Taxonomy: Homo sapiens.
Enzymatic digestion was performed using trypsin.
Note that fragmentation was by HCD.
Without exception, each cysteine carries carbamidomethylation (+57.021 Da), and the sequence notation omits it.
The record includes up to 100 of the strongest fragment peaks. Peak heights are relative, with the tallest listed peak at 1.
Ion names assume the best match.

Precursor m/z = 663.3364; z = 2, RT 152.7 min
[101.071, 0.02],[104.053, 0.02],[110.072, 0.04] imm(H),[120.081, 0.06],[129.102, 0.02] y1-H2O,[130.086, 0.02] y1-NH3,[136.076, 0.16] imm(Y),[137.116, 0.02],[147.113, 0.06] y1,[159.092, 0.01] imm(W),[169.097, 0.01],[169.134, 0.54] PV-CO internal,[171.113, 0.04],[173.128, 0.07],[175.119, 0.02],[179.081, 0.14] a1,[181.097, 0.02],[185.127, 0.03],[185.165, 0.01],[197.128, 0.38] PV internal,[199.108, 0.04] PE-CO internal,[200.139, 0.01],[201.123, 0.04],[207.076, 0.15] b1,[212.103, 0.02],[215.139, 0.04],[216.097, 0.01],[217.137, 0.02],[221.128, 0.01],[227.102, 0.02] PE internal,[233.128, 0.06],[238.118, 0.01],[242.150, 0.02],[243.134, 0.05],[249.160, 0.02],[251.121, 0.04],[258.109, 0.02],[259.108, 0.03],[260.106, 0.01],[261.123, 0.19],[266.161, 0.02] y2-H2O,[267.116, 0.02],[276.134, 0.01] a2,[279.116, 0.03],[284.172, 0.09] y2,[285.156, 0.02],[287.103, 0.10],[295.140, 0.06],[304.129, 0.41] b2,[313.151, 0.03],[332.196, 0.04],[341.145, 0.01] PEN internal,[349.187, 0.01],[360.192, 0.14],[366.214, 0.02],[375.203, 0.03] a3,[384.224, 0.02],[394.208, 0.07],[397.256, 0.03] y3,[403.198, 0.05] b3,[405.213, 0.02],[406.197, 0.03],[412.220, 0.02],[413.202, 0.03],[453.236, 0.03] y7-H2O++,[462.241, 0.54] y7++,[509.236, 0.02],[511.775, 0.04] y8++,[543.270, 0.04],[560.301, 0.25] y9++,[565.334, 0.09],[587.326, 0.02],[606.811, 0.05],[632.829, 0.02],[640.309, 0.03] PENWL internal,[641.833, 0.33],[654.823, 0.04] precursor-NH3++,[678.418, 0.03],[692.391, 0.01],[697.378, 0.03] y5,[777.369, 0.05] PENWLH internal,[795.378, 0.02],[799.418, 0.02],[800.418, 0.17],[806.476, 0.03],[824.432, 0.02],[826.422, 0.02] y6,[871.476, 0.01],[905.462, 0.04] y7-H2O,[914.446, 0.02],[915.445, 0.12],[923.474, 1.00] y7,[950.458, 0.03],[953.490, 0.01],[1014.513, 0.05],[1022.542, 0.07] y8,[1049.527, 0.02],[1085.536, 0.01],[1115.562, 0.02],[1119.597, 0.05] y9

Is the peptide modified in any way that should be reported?
Yes, it has carbamylation on the N-terminus.

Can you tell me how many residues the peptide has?
Number of residues: 10.

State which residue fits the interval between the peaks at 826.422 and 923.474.
The two peaks differ by 97.052; this matches proline (P), residue mass 97.053.

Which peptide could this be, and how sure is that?
[Carbamyl]-YPVPENWLHK
Confidence: 99%